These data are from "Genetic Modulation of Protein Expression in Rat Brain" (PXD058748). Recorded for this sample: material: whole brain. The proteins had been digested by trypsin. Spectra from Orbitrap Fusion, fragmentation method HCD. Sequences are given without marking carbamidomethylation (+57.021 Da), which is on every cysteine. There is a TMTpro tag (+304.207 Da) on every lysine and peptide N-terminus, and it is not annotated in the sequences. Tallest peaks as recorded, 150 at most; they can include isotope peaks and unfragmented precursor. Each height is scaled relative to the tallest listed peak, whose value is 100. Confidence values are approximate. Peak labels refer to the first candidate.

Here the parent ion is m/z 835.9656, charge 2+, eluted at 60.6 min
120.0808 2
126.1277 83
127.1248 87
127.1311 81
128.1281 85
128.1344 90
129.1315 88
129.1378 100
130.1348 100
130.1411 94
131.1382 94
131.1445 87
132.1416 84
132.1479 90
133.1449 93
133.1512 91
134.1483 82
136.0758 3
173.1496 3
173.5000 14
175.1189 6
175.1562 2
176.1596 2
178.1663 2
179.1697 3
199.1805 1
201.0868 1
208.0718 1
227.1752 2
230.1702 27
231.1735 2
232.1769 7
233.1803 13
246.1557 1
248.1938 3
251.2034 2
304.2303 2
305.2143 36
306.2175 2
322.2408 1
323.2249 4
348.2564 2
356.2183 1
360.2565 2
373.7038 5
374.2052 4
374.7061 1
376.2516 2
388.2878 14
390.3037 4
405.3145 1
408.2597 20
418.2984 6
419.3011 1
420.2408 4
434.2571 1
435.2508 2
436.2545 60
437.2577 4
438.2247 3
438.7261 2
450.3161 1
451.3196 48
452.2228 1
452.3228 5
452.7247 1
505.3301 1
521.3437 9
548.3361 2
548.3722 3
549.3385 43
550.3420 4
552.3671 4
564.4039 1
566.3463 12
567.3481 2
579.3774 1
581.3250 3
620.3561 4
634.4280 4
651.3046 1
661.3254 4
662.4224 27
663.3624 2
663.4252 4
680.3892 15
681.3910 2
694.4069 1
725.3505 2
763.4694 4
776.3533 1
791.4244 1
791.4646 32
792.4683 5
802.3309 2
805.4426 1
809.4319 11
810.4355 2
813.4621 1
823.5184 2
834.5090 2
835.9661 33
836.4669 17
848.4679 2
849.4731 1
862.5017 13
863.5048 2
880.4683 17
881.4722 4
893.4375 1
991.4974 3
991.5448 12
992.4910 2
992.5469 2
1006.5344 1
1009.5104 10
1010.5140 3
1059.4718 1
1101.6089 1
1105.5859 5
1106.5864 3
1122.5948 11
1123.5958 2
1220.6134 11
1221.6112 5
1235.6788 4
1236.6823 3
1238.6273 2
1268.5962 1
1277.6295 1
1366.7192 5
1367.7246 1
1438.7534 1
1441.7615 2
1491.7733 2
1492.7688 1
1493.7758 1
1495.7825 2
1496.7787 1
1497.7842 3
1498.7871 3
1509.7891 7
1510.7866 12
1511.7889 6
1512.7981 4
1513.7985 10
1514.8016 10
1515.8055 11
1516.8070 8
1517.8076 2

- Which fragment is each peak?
  451.3196: y1, 566.3463: y2, 680.3892: y3, 809.4319: y4, 880.4683: y5, 1009.5104: y6, 1122.5948: y7, 1235.6788: y8, 436.2545: b1, 549.3385: b2, 662.4224: b3, 791.4646: b4, 862.5017: b5, 991.5448: b6, 1105.5859: b7, 1220.6134: b8, 548.3361: y2-H2O, 663.3624: y3-NH3, 791.4244: y4-H2O, 991.4974: y6-H2O, 408.2597: a1, 521.3437: a2, 634.4280: a3, 763.4694: a4, 834.5090: a5, 835.9661: parent^2, 199.1805: int(LL-CO), 201.0868: int(EA), 227.1752: int(LL), 356.2183: int(LLE), 305.2143: tag ion, 126.1277: reporter ion, 127.1248: reporter ion, 127.1311: reporter ion, 128.1281: reporter ion, 128.1344: reporter ion, 129.1315: reporter ion, 129.1378: reporter ion, 130.1348: reporter ion, 130.1411: reporter ion, 131.1382: reporter ion, 131.1445: reporter ion, 132.1416: reporter ion, 132.1479: reporter ion, 133.1449: reporter ion, 133.1512: reporter ion, 134.1483: reporter ion, 306.2175: tag ion M+1, 437.2577: b1 M+1, 452.3228: y1 M+1, 550.3420: b2 M+1, 567.3481: y2 M+1, 663.4252: b3 M+1, 681.3910: y3 M+1, 792.4683: b4 M+1, 810.4355: y4 M+1, 836.4669: parent^2 M+1, 863.5048: b5 M+1, 881.4722: y5 M+1, 992.5469: b6 M+1, 1010.5140: y6 M+1, 1106.5864: b7 M+1, 1123.5958: y7 M+1, 1221.6112: b8 M+1, 1236.6823: y8 M+1

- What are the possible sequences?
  {"MLLEAENDK": "confident"}

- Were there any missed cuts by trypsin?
  No missed cleavages.

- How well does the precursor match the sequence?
  We calculate m/z 835.9676, so the error is -2.4 ppm.

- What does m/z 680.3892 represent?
  The ion y3 accounts for m/z 680.3892: the last 3 residues (NDK), charge 1+.

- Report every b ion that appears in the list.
  b1, b2, b3, b4, b5, b6, b7 and b8.